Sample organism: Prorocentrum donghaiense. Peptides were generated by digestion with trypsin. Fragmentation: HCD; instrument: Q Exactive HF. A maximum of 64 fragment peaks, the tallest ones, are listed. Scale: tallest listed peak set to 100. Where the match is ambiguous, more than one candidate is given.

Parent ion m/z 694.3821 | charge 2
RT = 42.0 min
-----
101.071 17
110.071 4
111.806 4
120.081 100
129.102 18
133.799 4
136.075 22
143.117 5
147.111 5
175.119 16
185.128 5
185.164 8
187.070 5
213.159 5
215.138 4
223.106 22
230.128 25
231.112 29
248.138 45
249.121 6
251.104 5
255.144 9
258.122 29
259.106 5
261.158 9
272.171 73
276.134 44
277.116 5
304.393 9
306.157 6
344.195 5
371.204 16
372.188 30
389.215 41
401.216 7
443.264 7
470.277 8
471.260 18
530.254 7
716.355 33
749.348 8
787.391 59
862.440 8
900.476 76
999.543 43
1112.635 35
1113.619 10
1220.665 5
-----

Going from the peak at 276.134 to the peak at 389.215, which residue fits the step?
Between the peaks lies a gap of 113.081, matching leucine or isoleucine (L/I), for which the residue mass is 113.084.

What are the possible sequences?
QFLVLASVEEPR
Match confidence: 0.99

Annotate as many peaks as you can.
a1 (101.071), imm(F) (120.081), y1 (175.119), int LA (185.128), int LV-CO (185.164), int LV (213.159), a2 (248.138), y2-NH3 (255.144), b2-H2O (258.122), b2-NH3 (259.106), int FL (261.158), y2 (272.171), b2 (276.134), b3-H2O (371.204), b3-NH3 (372.188), b3 (389.215), y3 (401.216), b4-H2O (470.277), b4-NH3 (471.260), y4 (530.254), y6 (716.355), y7 (787.391), y8 (900.476), y9 (999.543), y10 (1112.635)

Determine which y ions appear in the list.
y1, y2, y3, y4, y6, y7, y8, y9 and y10.

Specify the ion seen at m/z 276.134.
m/z 276.134 = b2; the first 2 residues (QF), charge 1+.

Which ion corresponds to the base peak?
Identity of m/z 120.081: imm(F) - the immonium ion of phenylalanine.